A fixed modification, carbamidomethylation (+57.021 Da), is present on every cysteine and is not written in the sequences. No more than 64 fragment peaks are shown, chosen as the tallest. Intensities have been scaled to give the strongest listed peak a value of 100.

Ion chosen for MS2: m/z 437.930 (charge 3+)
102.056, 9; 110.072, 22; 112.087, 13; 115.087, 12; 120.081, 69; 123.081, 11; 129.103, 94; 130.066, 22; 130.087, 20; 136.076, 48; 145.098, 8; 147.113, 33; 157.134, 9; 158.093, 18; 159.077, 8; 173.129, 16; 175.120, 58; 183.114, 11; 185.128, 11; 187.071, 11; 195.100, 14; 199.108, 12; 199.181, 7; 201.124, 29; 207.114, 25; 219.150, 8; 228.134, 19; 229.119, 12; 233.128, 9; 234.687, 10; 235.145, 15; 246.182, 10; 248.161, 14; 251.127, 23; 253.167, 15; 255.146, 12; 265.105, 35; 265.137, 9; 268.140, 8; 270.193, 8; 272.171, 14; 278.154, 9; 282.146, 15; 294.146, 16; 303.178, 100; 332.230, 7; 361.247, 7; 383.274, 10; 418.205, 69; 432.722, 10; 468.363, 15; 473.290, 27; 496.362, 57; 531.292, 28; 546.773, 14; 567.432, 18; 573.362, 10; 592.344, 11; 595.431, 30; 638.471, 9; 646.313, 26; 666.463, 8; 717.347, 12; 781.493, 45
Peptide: LRLLVADLDGAR, confident
Calculated monoisotopic mass: 1310.7670 Da | Intensity explained: 39% | Cleavages seen: 9 of 11 | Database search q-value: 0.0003 | Order taken from the database: L1-R2, G10-A11
Fragment assignments: immonium R-17 112.09, y1-17 158.09, y1 175.12, b2-17 253.17, b2 270.19, y3 303.18, b3 383.27, y4 418.21, a4 468.36, b4 496.36, y5 531.29, a5 567.43, b5 595.43, a6 638.47, y6 646.31, b6 666.46, y7 717.35, b7 781.49

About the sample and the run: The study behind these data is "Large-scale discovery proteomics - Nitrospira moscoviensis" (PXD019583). The biological material was derived from Nitrospira moscoviensis. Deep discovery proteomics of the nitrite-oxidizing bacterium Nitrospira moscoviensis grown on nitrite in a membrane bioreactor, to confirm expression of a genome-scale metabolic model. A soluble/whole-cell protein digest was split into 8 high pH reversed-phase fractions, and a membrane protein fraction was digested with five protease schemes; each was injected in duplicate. Conditions of this sample: strain: M-1; genome: NZ_CP011801.1; material: cells; medium: NOB mineral salts medium with nitrite; setting: membrane bioreactor, steady state; extract: membrane protein fraction (DDM solubilised). The peptides come from proteins digested with trypsin. Instrument: Q Exactive.